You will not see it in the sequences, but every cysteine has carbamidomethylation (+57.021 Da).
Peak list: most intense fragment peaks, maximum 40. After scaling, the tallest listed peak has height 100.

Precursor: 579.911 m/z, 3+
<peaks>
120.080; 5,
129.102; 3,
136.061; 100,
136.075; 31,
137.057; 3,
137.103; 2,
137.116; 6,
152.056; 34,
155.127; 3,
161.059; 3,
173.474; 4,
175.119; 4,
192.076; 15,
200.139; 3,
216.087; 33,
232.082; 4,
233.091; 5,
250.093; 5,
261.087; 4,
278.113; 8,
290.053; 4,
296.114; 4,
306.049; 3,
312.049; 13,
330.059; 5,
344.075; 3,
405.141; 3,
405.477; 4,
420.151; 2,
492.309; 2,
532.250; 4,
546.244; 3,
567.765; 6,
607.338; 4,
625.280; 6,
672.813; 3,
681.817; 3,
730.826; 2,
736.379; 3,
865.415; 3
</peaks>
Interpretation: YNLDAS[Phospho]EEEDSNK[Label:13C(6)15N(2)]K[Label:13C(6)15N(2)]
Confidence in the match: 99%
Other possibilities: none in contention
Mods: phosphorylation on S6, a heavy SILAC label on K13 and a heavy SILAC label on K14; Elemental formula: C55[13C]12H105N14[15N]4O33P; Bond coverage: 6 of 13; Source protein: Zinc finger Ran-binding domain-containing protein 2 (ZRANB2, O95218); Protein positions: 183-196; Taxon: Homo sapiens; Precursor neutral mass: 1736.711 Da
Matched peaks: 155.127: y_1 | 492.309: y_4 | 607.338: y_5 | 736.379: y_6 | 865.415: y_7 | 278.113: b_2 | 137.116: y_1-H2O | 532.250: y_9-H3PO4++ | 567.765: y_10-H3PO4++ | 625.280: y_11-H3PO4++ | 681.817: y_12-H3PO4++ | 261.087: b_2-NH3 | 136.075: Imm-Y

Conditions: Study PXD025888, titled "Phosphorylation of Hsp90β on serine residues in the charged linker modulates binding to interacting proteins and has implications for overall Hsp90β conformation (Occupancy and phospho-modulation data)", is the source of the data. The biological material was derived from Homo sapiens. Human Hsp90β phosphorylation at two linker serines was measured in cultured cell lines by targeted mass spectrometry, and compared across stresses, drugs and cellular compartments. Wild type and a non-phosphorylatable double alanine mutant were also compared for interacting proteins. Run on Orbitrap Fusion.